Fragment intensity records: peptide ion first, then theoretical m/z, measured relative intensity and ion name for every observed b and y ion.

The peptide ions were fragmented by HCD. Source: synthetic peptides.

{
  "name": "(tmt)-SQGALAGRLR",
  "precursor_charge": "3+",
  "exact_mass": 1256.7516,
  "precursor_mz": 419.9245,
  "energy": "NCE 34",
  "mz": [573.319, 502.282, 485.785, 175.119, 572.363, 542.327, 686.403, 471.286, 286.685, 501.326, 343.227, 445.261, 288.203, 407.256, 685.447, 317.202, 251.166, 378.746, 813.505, 757.441, 814.462, 222.656, 444.304],
  "intensity": [100, 82, 45, 43, 22, 19, 19, 17, 15, 12, 11, 10, 9, 8, 7, 6, 4, 4, 3, 2, 2, 1, 1],
  "ion": ["b4", "b3", "b8++", "y1", "y5", "b9++", "b5", "y9++", "y5++", "y4", "y6++", "b2", "y2", "y8++", "y6", "b1", "y4++", "y7++", "y8", "b6", "b7", "y3++", "y3"]
}

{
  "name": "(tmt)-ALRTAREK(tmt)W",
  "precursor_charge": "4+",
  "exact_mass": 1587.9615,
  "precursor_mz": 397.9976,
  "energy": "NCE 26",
  "mz": [510.295, 459.772, 301.207, 285.700, 414.291, 205.097, 562.355, 343.212, 300.198, 371.742, 424.253, 392.566, 430.261, 691.398, 336.224],
  "intensity": [100, 52, 40, 25, 25, 21, 19, 15, 12, 10, 9, 7, 6, 6, 4],
  "ion": ["y6++", "y5++", "b1", "b3++", "b2", "y1", "y2", "b7+++", "b6+++", "b5++", "y4++", "y7+++", "y8+++", "y3", "b4++"]
}

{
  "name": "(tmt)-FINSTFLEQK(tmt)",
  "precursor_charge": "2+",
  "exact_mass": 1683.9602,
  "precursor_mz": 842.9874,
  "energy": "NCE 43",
  "mz": [377.239, 376.276, 604.366, 504.334, 490.323, 633.377, 792.445, 939.514, 893.529, 746.461, 691.398, 1052.598, 1081.609, 1181.640, 1195.652],
  "intensity": [100, 62, 35, 30, 29, 26, 24, 21, 20, 16, 14, 11, 8, 8, 7],
  "ion": ["b1", "y1", "b3", "y2", "b2", "y3", "b5", "b6", "y5", "y4", "b4", "b7", "y7", "b8", "y8"]
}

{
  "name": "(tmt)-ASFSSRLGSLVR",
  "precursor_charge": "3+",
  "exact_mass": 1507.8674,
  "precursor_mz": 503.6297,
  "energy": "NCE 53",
  "mz": [175.119, 388.239, 301.207, 531.325, 535.308, 622.340, 644.409, 274.187, 433.240, 474.303, 518.293, 387.271, 709.372, 561.809, 604.841, 487.791, 561.325, 865.473, 978.557],
  "intensity": [100, 64, 40, 21, 19, 12, 10, 9, 7, 5, 5, 4, 4, 3, 3, 1, 1, 1, 1],
  "ion": ["y1", "b2", "b1", "y5", "b3", "b4", "y6", "y2", "b6++", "y4", "b8++", "y3", "b5", "b9++", "y11++", "y9++", "y10++", "b6", "b7"]
}

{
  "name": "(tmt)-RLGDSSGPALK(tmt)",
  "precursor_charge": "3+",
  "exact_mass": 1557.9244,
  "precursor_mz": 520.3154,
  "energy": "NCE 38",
  "mz": [336.206, 376.276, 489.360, 560.397, 535.793, 451.748, 329.228, 500.275, 657.450, 888.535, 902.489, 423.238, 714.471, 671.404, 379.722, 592.335, 193.639, 801.503, 386.271, 845.468, 1070.579, 278.692, 357.739, 758.436, 1183.663, 556.377],
  "intensity": [100, 69, 59, 44, 32, 30, 27, 22, 19, 12, 12, 11, 10, 9, 8, 8, 4, 4, 3, 3, 3, 2, 2, 2, 2, 1],
  "ion": ["b4++", "y1", "y2", "y3", "b9++", "b7++", "y4++", "b8++", "y4", "y7", "b7", "b6++", "y5", "b4", "b5++", "b10++", "b1++", "y6", "b1", "b6", "b9", "b3++", "y5++", "b5", "b10", "b3"]
}

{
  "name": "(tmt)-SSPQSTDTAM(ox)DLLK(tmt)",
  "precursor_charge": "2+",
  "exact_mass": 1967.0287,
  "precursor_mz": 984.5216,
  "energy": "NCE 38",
  "mz": [376.276, 404.234, 602.444, 932.452, 317.202, 489.360, 629.346, 716.378, 1033.500, 717.471, 1104.537, 817.425, 1366.599, 501.287],
  "intensity": [100, 99, 91, 65, 62, 47, 30, 21, 21, 20, 17, 15, 5, 3],
  "ion": ["y1", "b2", "y3", "b7", "b1", "y2", "b4", "b5", "b8", "y4", "b9", "b6", "b11", "b3"]
}